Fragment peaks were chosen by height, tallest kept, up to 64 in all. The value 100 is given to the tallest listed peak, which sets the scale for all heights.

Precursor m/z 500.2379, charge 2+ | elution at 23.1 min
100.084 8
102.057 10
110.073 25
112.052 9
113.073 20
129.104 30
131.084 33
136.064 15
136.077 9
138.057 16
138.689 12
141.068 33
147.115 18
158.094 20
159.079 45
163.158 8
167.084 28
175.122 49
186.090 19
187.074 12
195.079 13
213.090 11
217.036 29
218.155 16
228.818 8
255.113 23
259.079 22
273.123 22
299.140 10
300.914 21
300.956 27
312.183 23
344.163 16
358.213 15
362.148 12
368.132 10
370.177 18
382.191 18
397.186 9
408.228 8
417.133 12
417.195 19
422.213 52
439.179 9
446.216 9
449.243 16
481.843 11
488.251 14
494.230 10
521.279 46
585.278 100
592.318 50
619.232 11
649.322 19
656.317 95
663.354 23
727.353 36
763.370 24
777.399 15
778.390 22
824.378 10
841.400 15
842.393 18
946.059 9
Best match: GTNAAYGM(ox)AK [high, 99%]
Calculated monoisotopic mass: 998.4491 Da | Precursor error: +12.1 ppm | Matched intensity: 52% | Bond coverage: 7 of 9 | Protein match: Glycerol dehydrogenase (RAK27_13715, A0AAW9K559) | Neutral mass: 998.461 Da | Residues whose order the peaks leave open: G1-T2, G7-M8
Marked peaks: y1-H2O (129.10) | a2 (131.08) | Imm-Y (136.08) | b2-H2O (141.07) | y1 (147.12) | b2 (159.08) | y2 (218.16) | b3-H2O (255.11) | b3 (273.12) | b4 (344.16) | y4-CH4SO (358.21) | int YGM(ox) (368.13) | b5-H2O (397.19) | y4 (422.21) | y5-CH4SO (521.28) | y5 (585.28) | y6-CH4SO (592.32) | y6 (656.32) | y7-CH4SO (663.35) | y7 (727.35) | y8-CH4SO (777.40) | y8-NH3 (824.38) | y8 (841.40)

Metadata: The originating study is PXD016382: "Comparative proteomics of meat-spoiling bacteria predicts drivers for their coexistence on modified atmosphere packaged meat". Recorded for this sample: material: bacterial cells; medium: meat simulation medium; time: exponential growth phase. Cleaved with trypsin. Tandem mass spectra were obtained on Q Exactive HF-X by means of HCD fragmentation.